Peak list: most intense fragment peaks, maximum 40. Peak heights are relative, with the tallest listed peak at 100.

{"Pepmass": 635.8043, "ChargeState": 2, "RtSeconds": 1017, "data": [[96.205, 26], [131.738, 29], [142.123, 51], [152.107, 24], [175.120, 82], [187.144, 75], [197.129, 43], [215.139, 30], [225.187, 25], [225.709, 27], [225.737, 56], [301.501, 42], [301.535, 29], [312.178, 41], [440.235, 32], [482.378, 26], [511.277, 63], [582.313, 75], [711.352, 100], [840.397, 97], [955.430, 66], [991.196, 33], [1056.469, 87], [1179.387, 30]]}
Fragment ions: 175.12 -> y_1 +R, 312.18 -> y_2 +H, 440.24 -> y_3 +Q, 511.28 -> y_4 +A, 582.31 -> y_5 +A, 711.35 -> y_6 +E, 840.40 -> y_7 +E, 955.43 -> y_8 +D, 1056.47 -> y_9 +T, 215.14 -> b_2 +LT, 197.13 -> b_2-H2O, 187.14 -> a_2
Peptide candidates: {"LTTDEEAAQHR": "99%"}
PTMs: none
Molecular formula: C51H83N17O21
Theoretical neutral mass: 1269.5949 Da
Share of listed intensity explained: 67%
Backbone bonds with an ion: 9 of 10
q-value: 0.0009
Measured neutral mass: 1269.594 Da

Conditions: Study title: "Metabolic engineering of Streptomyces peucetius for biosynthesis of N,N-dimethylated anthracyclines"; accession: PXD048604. The sample under study is from Streptomyces peucetius subsp. caesius. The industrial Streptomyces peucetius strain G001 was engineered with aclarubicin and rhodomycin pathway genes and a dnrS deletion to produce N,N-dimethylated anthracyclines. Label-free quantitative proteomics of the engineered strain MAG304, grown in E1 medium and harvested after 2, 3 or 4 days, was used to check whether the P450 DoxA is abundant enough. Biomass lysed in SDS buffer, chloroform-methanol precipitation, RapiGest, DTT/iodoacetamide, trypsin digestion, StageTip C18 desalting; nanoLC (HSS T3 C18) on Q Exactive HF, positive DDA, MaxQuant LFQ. Digestion of the proteins employed trypsin. Which instrument and fragmentation? Q Exactive HF and HCD.